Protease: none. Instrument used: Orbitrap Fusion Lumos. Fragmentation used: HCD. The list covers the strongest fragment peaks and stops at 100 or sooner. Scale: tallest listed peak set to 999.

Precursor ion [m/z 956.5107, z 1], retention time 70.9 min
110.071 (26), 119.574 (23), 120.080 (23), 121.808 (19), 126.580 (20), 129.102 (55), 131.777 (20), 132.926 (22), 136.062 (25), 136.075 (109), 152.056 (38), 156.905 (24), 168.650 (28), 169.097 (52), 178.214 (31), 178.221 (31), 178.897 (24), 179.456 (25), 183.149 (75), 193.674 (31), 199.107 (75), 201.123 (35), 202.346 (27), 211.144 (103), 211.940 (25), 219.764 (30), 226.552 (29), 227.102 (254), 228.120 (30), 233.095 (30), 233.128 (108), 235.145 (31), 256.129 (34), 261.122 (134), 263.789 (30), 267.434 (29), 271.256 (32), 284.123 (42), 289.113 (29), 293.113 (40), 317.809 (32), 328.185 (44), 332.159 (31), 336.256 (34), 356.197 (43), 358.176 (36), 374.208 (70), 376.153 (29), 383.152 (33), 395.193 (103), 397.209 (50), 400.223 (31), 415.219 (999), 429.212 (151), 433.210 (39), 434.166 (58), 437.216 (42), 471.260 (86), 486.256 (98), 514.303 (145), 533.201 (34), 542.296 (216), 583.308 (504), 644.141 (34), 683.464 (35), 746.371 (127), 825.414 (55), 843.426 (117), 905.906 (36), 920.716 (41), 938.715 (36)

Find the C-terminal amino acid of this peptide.
Leucine or isoleucine (L/I)

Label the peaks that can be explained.
| m/z | ion |
|---|---|
| 415.219 | y4 |
| 486.256 | y5 +A |
| 583.308 | y6 +P |
| 746.371 | y7 +Y |
| 843.426 | y8 +P |
| 211.144 | b2 +LP |
| 374.208 | b3 +Y |
| 471.260 | b4 +P |
| 542.296 | b5 +A |
| 825.414 | b8 +PEG |
| 397.209 | y4-H2O |
| 183.149 | a2 |
| 514.303 | a5 |
| 169.097 | int. PA |
| 199.107 | int. PE-CO |
| 227.102 | int. PE |
| 233.128 | int. PY-CO |
| 261.122 | int. PY |
| 284.123 | int. PEG |
| 332.159 | int. YPA |
| 358.176 | int. PYP |
| 395.193 | int. PAPE |
| 429.212 | int. PYPA |
| 136.075 | imm(Y) |

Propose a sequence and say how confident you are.
LPYPAPEGI, confident

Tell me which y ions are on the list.
y4, y5, y6, y7 and y8.

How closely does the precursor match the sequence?
Calc. m/z 956.5088, error +2.0 ppm.